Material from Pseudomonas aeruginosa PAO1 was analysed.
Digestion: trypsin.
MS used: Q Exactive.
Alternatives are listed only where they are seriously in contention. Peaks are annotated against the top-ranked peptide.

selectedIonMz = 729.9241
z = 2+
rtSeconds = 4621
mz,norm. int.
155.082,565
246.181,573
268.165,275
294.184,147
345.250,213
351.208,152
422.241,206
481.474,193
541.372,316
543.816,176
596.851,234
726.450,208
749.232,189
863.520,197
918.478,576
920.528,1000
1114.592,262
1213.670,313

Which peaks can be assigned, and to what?
y2 246.181
y3 345.250
y5 541.372
y7 726.450
y9 920.528
b2 155.082
b3 268.165
b10 918.478
b12 1114.592
b13 1213.670
b5-18 422.241

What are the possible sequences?
#1 GPLTAVGHGQPVVVK 99%

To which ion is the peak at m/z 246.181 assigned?
Ion y2 is the peak at m/z 246.181: the last 2 residues (VK), charge 1+.

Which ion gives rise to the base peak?
Identity of m/z 920.528: y9 - the last 9 residues (GHGQPVVVK), charge 1+.

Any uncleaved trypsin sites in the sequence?
None present.

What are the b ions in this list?
b2, b3, b10, b12 and b13.